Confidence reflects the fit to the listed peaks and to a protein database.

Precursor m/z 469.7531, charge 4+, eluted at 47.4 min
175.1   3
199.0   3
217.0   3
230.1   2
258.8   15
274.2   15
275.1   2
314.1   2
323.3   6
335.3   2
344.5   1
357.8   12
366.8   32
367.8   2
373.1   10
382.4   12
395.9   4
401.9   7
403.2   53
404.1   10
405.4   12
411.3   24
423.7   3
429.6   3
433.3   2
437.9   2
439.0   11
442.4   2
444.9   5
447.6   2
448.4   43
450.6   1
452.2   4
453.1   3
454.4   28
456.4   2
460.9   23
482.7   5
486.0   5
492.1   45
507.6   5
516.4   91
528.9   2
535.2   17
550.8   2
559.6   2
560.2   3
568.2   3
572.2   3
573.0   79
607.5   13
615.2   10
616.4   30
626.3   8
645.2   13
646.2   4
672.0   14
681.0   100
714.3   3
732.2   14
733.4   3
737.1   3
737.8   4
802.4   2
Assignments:
mz,ion
175.1,y1 +R
274.2,y2 +V
403.2,y3 +E
258.8,y4++ +L
645.2,y5 +E
323.3,y5++
732.2,y6 +S
366.8,y6++
573.0,b7++
382.4,b7+++
616.4,b8++ +S
411.3,b8+++
681.0,b9++ +E
454.4,b9+++
492.1,b10+++ +L
535.2,b11+++ +E
357.8,y6-H2O++
607.5,b8-H2O++
672.0,b9-H2O++
516.4,b6++ or y4
404.1,y3 isotope
646.2,y5 isotope
Likeliest peptide: NK(+304.21)HESMISELEVR
Reliability: firm
Monoisotopic mass: 1874.9845 Da | Matched intensity: 74% | Bonds covered: 6 of 12 | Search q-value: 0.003 | Protein match: Myosin-11 (MYH11, P35749) | Position in protein: 1030-1042 | Measured neutral mass: 1874.983 Da | Order not shown by the fragments: N1-I7

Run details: This one is from Homo sapiens. The study asks how extracellular matrix remodelling in heart failure changes the RNA-binding protein hnRNPC, its localisation to the sarcomeric Z-disk, and alternative splicing. The proteomics part uses hnRNPC immunoprecipitation and TMT-labelled quantitative proteomics. The digestion used trypsin. Instrument: Orbitrap Fusion Lumos, CID. Fragment masses are of low resolution, good to about 0.5 m/z.